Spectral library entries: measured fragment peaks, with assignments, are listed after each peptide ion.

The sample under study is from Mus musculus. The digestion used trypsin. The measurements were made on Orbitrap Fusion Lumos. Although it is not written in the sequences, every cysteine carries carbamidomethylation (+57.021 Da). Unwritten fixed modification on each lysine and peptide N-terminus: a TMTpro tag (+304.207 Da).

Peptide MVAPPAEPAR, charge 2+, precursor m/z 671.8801
> mz:1187.631 | int:100.0
> mz:1186.628 | int:67.6
> mz:343.210 | int:44.8 | ion:y3
> mz:606.363 | int:36.9 | ion:b3
> mz:737.396 | int:35.8 | ion:y7
> mz:436.256 | int:30.5 | ion:b1
> mz:175.120 | int:29.8 | ion:y1
> mz:1181.614 | int:29.1
> mz:720.371 | int:28.4 | ion:y7-NH3
> mz:395.195 | int:24.8 | ion:int. PPAE
> mz:535.327 | int:22.0 | ion:b2
> mz:1170.608 | int:17.0
> mz:326.185 | int:15.7 | ion:y3-NH3
> mz:808.434 | int:15.5 | ion:y8
> mz:907.501 | int:15.3 | ion:y9
> mz:677.363 | int:13.5
> mz:230.172 | int:11.1
> mz:1113.585 | int:10.7
> mz:305.216 | int:10.0 | ion:tag ion
> mz:408.263 | int:9.0 | ion:a1
> mz:1169.611 | int:8.9
> mz:169.098 | int:7.6 | ion:int. AP
> mz:420.221 | int:6.0
> mz:266.152 | int:6.0 | ion:int. APP
> mz:229.130 | int:5.3 | ion:y2-NH3
> mz:1038.535 | int:5.1
> mz:141.103 | int:5.0 | ion:int. AP-CO
> mz:640.341 | int:4.8 | ion:y6
> mz:158.093 | int:4.7 | ion:y1-NH3
> mz:580.309 | int:4.7
> mz:1095.555 | int:4.5
> mz:563.284 | int:4.4 | ion:int. PPAEPA
> mz:466.232 | int:4.3 | ion:int. PAEPA
> mz:1216.627 | int:4.2
> mz:298.141 | int:4.2 | ion:int. PAE
> mz:1214.625 | int:4.1
> mz:578.373 | int:4.0 | ion:a3
> mz:507.330 | int:3.9 | ion:a2
> mz:110.072 | int:3.8
> mz:1168.597 | int:3.8
> mz:367.199 | int:3.7
> mz:581.299 | int:3.7
> mz:283.178 | int:3.7
> mz:1000.555 | int:3.6 | ion:b7
> mz:186.125 | int:3.5
> mz:845.432 | int:3.2
> mz:115.087 | int:3.2
> mz:1164.577 | int:3.0
> mz:116.071 | int:3.0
> mz:112.087 | int:3.0 | ion:R-NH3 immonium
> mz:352.211 | int:3.0
> mz:472.253 | int:2.7 | ion:y4
> mz:623.320 | int:2.6 | ion:y6-NH3
> mz:349.200 | int:2.5
> mz:871.497 | int:2.4
> mz:695.374 | int:2.4
> mz:120.081 | int:2.4
> mz:451.325 | int:2.4
> mz:418.302 | int:2.2
> mz:492.249 | int:2.1 | ion:int. PPAEP
> mz:409.145 | int:2.0
> mz:844.431 | int:2.0
> mz:534.334 | int:2.0
> mz:1185.612 | int:2.0
Posterior probability: 99%

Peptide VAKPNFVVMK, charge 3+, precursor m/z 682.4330
> mz:230.171 | int:100.0
> mz:305.216 | int:81.1 | ion:tag ion
> mz:451.323 | int:74.9 | ion:y1
> mz:582.363 | int:66.2 | ion:y2
> mz:404.286 | int:53.5 | ion:b1
> mz:1138.673 | int:48.7 | ion:y7
> mz:752.510 | int:40.2
> mz:110.072 | int:38.4
> mz:454.319 | int:36.8 | ion:b3++
> mz:633.401 | int:35.7 | ion:b6++
> mz:388.290 | int:34.8
> mz:475.325 | int:32.4 | ion:b2
> mz:945.601 | int:31.5
> mz:619.401 | int:28.1
> mz:559.863 | int:26.9 | ion:b5++
> mz:751.497 | int:24.3
> mz:946.071 | int:21.3
> mz:1139.653 | int:19.8
> mz:780.494 | int:19.2 | ion:y4
> mz:1208.669 | int:18.7
> mz:120.081 | int:18.3 | ion:F immonium
> mz:323.226 | int:18.3
> mz:376.289 | int:18.3 | ion:a1
> mz:175.120 | int:18.0
> mz:359.172 | int:16.9 | ion:int. PNF
> mz:458.242 | int:16.6 | ion:int. PNFV
> mz:1209.693 | int:16.4
> mz:492.346 | int:16.0
> mz:504.346 | int:15.7
> mz:732.464 | int:15.6 | ion:b8++
> mz:508.343 | int:15.5
> mz:746.486 | int:15.4
> mz:335.148 | int:14.4
> mz:136.076 | int:14.3
> mz:183.150 | int:14.3
> mz:907.620 | int:14.0 | ion:b3
> mz:983.543 | int:13.6
> mz:1735.050 | int:12.9
> mz:233.182 | int:12.7
> mz:927.571 | int:12.7 | ion:y5
> mz:1733.012 | int:12.3
> mz:668.929 | int:12.2
> mz:1737.029 | int:12.1
> mz:945.082 | int:11.2
> mz:212.104 | int:10.6
> mz:1308.817 | int:10.5
> mz:272.173 | int:10.4
> mz:418.302 | int:10.1
> mz:440.316 | int:9.9
> mz:461.306 | int:9.8
> mz:1207.649 | int:9.8
> mz:248.194 | int:9.2
> mz:1210.740 | int:9.2
> mz:1111.659 | int:8.8
> mz:595.379 | int:8.5
> mz:428.243 | int:8.5
> mz:173.151 | int:8.4
> mz:296.203 | int:8.4
> mz:834.470 | int:8.4
> mz:235.118 | int:8.2
> mz:664.410 | int:8.1 | ion:y3-NH3
> mz:982.533 | int:8.0
> mz:581.359 | int:7.8
> mz:430.246 | int:7.6
Posterior probability: 99%

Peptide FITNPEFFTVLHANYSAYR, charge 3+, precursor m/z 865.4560
> mz:780.461 | int:100.0 | ion:b4
> mz:120.081 | int:55.1 | ion:F immonium
> mz:110.072 | int:47.7 | ion:H immonium
> mz:981.459 | int:36.5 | ion:y8
> mz:844.398 | int:31.8 | ion:y7
> mz:227.103 | int:29.1 | ion:int. PE
> mz:565.365 | int:28.5 | ion:b2
> mz:744.501 | int:27.5
> mz:1094.542 | int:27.4 | ion:y9
> mz:451.325 | int:25.7
> mz:452.275 | int:25.2
> mz:1006.555 | int:23.9 | ion:b6
> mz:666.422 | int:22.5 | ion:b3
> mz:645.432 | int:20.5
> mz:230.172 | int:17.2
> mz:175.120 | int:17.1 | ion:y1
> mz:773.362 | int:15.1 | ion:y6
> mz:1294.665 | int:14.5 | ion:y11
> mz:843.569 | int:13.0
> mz:1193.605 | int:12.9 | ion:y10
> mz:305.216 | int:12.9 | ion:tag ion
> mz:648.408 | int:12.5 | ion:b3-H2O
> mz:323.224 | int:12.3
> mz:495.272 | int:11.9
> mz:136.076 | int:11.8 | ion:Y immonium
> mz:574.392 | int:11.3
> mz:566.376 | int:9.7
> mz:1441.718 | int:9.5 | ion:y12
> mz:199.109 | int:9.3 | ion:int. PE-CO
> mz:216.099 | int:9.3 | ion:int. TN
> mz:422.288 | int:9.2
> mz:424.291 | int:9.2 | ion:a1
> mz:374.173 | int:8.6 | ion:int. PEF
> mz:530.330 | int:8.5
> mz:378.184 | int:7.7 | ion:y6-H2O++
> mz:251.152 | int:7.7 | ion:int. LH
> mz:548.374 | int:7.6
> mz:473.316 | int:7.5
> mz:1153.629 | int:7.1 | ion:b7
> mz:418.303 | int:7.0
> mz:760.484 | int:6.7
> mz:623.400 | int:6.5
> mz:209.105 | int:6.3 | ion:int. HA
> mz:267.150 | int:6.2
> mz:173.094 | int:6.1
> mz:751.487 | int:6.0
> mz:472.810 | int:6.0
> mz:463.808 | int:6.0
> mz:492.822 | int:5.9
> mz:659.312 | int:5.8 | ion:y5
> mz:522.362 | int:5.8
> mz:696.446 | int:5.6
> mz:565.854 | int:5.4
> mz:338.185 | int:5.3 | ion:y2
> mz:653.432 | int:5.3
> mz:492.313 | int:5.3
> mz:752.464 | int:5.2 | ion:a4
> mz:372.750 | int:5.2
> mz:1589.809 | int:5.2
> mz:701.477 | int:5.0
> mz:762.465 | int:5.0
> mz:756.335 | int:4.9 | ion:y6-NH3
> mz:628.878 | int:4.8
> mz:1277.653 | int:4.8 | ion:y11-NH3
Posterior probability: 99%

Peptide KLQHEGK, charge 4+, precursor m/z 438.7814
> mz:110.072 | int:100.0 | ion:H immonium
> mz:489.835 | int:47.1 | ion:b3++
> mz:508.344 | int:38.9 | ion:y2
> mz:425.806 | int:33.8 | ion:b2++
> mz:369.264 | int:27.9 | ion:b1++
> mz:637.388 | int:17.7 | ion:y3
> mz:475.838 | int:17.1
> mz:230.172 | int:11.3
> mz:305.217 | int:11.1 | ion:tag ion
> mz:451.321 | int:11.1 | ion:y1
> mz:823.545 | int:9.1
> mz:434.320 | int:8.8
> mz:388.290 | int:8.4
> mz:102.055 | int:8.3 | ion:E immonium
> mz:822.542 | int:8.1
> mz:721.429 | int:8.0
> mz:411.810 | int:7.4
> mz:355.268 | int:6.6
> mz:619.366 | int:6.6
> mz:695.490 | int:6.4
> mz:489.339 | int:6.1
> mz:368.762 | int:5.6
> mz:774.445 | int:5.6 | ion:y4
> mz:722.421 | int:5.4
> mz:582.404 | int:5.3
> mz:387.728 | int:5.2 | ion:y4++
> mz:101.071 | int:4.9 | ion:Q immonium
> mz:425.306 | int:4.6
> mz:694.475 | int:4.6
> mz:326.148 | int:4.1
> mz:249.100 | int:4.1 | ion:int. HE-H2O
> mz:221.104 | int:4.0
> mz:544.368 | int:3.9
> mz:533.333 | int:3.9
> mz:226.165 | int:3.8 | ion:y1++
> mz:638.381 | int:3.8
> mz:267.111 | int:3.6 | ion:int. HE
> mz:426.877 | int:3.5
> mz:667.493 | int:3.4
> mz:254.676 | int:3.4 | ion:y2++
> mz:372.582 | int:3.4 | ion:b4+++
> mz:581.394 | int:3.4
> mz:675.907 | int:3.3
> mz:169.061 | int:3.3
> mz:309.121 | int:3.1
> mz:1289.752 | int:3.1
> mz:120.070 | int:3.1
> mz:720.432 | int:2.9
> mz:712.918 | int:2.9
> mz:558.368 | int:2.8 | ion:b4++
> mz:712.507 | int:2.8
> mz:684.406 | int:2.7
> mz:466.805 | int:2.7
> mz:442.274 | int:2.6
> mz:357.570 | int:2.6
> mz:239.114 | int:2.6 | ion:int. HE-CO
> mz:194.648 | int:2.5
> mz:533.003 | int:2.4
> mz:706.918 | int:2.4
> mz:1089.644 | int:2.4
> mz:954.580 | int:2.4
> mz:715.421 | int:2.3
> mz:610.393 | int:2.2
> mz:1286.746 | int:2.2
Posterior probability: 99%